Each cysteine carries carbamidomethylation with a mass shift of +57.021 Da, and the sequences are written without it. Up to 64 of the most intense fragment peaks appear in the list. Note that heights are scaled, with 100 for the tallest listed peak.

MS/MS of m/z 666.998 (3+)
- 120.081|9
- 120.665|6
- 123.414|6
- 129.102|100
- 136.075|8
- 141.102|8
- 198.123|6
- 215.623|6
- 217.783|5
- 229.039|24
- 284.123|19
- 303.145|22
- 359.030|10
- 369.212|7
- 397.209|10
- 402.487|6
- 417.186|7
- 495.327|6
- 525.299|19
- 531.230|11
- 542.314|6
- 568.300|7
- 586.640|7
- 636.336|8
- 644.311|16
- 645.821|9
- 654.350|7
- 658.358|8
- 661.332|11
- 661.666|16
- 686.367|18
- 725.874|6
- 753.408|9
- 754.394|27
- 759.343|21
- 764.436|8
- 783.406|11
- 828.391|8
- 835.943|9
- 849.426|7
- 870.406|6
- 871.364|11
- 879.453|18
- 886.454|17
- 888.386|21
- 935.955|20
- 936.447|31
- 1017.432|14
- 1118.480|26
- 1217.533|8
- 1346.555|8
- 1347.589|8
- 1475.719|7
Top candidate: KPADLKEVTEEDLNNHF (firm, 98%)
Modified residues: none | Chemical formula: C87H135N23O31 | Bonds covered: 11 of 16 | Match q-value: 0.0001 | Source protein: 3-hydroxyisobutyryl-CoA hydrolase, mitochondrial (HIBCH, Q6NVY1) | Residues: 360-376 | Precursor neutral mass: 1997.972 Da
Ions assigned:
303.15: y2
417.19: y3
531.23: y4
644.31: y5
759.34: y6
888.39: y7
1017.43: y8
1118.48: y9
1217.53: y10
935.96: y16^2
525.30: b5
871.36: y7-17
764.44: b7-18
725.87: b13-18^2
661.33: prec-17^3
284.12: PAD internal
397.21: PADL internal
654.35: PADLKE internal
120.08: F immonium
661.67: prec-17^3 iso1

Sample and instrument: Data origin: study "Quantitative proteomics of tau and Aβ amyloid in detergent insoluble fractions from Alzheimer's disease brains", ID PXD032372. Sample origin: Homo sapiens. Sample conditions: material: frontal cortex; clinical group: Alzheimer's disease. Digested with Lys-N. Instrument: Orbitrap Eclipse (fragmentation by HCD).